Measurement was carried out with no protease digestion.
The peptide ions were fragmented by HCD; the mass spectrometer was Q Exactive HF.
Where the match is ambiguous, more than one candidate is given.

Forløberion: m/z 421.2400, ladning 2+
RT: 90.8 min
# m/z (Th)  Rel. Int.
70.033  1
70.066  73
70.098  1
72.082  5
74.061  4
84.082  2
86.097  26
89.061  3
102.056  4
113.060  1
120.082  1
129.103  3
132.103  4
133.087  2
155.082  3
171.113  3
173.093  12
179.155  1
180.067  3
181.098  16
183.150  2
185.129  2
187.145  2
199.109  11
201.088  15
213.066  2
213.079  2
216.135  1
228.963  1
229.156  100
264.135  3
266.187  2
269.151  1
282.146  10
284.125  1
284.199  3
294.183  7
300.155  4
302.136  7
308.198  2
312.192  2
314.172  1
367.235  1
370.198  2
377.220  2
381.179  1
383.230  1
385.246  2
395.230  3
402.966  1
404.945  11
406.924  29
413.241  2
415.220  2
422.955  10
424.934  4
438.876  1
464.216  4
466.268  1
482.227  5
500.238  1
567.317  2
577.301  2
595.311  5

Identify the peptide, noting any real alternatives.
AETPTIPL [0.95]

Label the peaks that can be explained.
132.103 = y1; 229.156 = y2; 201.088 = b2; 302.136 = b3; 500.238 = b5; 284.125 = b3-18; 381.179 = b4-18; 482.227 = b5-18; 595.311 = b6-18; 173.093 = a2; 171.113 = internal TP-28; 181.098 = internal TP-18; 199.109 = internal TP; 282.146 = internal TPT-18; 294.183 = internal PTI-18; 300.155 = internal TPT; 312.192 = internal PTI; 413.241 = internal TPTI; 70.066 = P immonium; 74.061 = T immonium; 86.097 = L/I immonium; 102.056 = E immonium

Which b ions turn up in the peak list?
b2, b3 and b5.

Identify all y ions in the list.
y1 and y2.

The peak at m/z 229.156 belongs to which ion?
Peak m/z 229.156 -> y2: the last 2 residues (PL), charge 1+.